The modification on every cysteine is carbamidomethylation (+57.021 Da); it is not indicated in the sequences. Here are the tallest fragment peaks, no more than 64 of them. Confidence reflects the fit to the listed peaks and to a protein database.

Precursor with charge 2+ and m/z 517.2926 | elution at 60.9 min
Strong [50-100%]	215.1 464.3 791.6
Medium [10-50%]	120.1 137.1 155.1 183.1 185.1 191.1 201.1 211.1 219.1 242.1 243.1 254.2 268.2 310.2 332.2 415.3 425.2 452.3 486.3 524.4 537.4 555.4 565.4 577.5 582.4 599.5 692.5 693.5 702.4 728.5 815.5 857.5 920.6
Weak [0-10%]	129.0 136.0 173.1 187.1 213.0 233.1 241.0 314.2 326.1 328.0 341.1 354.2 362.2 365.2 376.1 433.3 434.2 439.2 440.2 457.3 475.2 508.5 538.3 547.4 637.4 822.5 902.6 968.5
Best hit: AFLFDVVSK[+8.0142] - 99%
PTMs: a heavy SILAC label on K9; Error: -2.8 ppm; Cleavages seen: 7 of 8; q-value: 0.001
Peak identities:
y1	155.1
y2	242.1
y3	341.1
y4	440.2
y5	555.4
y6	702.4
y7	815.5
b2	219.1
b3	332.2
y1-H2O	137.1
y5-H2O	537.4
b2-H2O	201.1
b3-H2O	314.2
a2	191.1
precursor-H2O 2+	508.5
F immonium	120.1

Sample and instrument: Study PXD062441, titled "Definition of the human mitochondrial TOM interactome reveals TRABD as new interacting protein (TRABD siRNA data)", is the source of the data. The sample under study is from Homo sapiens. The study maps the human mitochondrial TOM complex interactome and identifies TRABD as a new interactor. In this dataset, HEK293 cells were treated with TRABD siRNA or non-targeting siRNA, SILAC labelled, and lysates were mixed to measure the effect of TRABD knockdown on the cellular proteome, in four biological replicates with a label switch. Conditions of this sample: strain: HEK293 Flp-In T-REx; material: whole cell lysate; medium: SILAC DMEM high glucose with 10% dialyzed FBS; time: 72 h after siRNA transfection; silac mix: TRABD siRNA versus non-targeting siRNA. Proteolysis was carried out with trypsin. Acquired on Orbitrap Ascend with HCD. The fragment scans are low resolution (about ±0.5 m/z).